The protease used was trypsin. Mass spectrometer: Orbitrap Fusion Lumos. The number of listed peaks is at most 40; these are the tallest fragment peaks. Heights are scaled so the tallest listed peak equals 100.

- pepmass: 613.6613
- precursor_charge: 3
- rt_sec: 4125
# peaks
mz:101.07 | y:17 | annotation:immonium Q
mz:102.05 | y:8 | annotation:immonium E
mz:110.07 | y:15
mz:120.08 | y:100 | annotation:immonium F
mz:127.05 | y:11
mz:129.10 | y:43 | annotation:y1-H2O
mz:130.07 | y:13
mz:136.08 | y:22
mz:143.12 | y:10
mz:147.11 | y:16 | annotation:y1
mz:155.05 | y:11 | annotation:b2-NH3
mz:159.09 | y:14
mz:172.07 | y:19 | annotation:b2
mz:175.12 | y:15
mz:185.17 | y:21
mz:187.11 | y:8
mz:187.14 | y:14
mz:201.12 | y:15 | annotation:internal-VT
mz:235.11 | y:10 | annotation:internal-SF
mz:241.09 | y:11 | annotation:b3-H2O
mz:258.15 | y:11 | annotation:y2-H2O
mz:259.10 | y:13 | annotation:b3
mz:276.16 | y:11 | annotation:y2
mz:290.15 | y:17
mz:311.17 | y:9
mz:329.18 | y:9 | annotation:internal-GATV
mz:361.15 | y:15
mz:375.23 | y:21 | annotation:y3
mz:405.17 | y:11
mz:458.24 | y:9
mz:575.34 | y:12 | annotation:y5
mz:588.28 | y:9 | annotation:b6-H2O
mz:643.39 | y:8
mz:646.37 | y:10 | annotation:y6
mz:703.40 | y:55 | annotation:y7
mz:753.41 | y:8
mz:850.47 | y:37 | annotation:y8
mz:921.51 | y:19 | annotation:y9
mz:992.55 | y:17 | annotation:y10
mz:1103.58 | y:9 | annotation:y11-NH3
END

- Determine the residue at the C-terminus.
  Lysine, K.

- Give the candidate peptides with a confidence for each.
  * GNSFVTIQAAFGATVVEK 0.99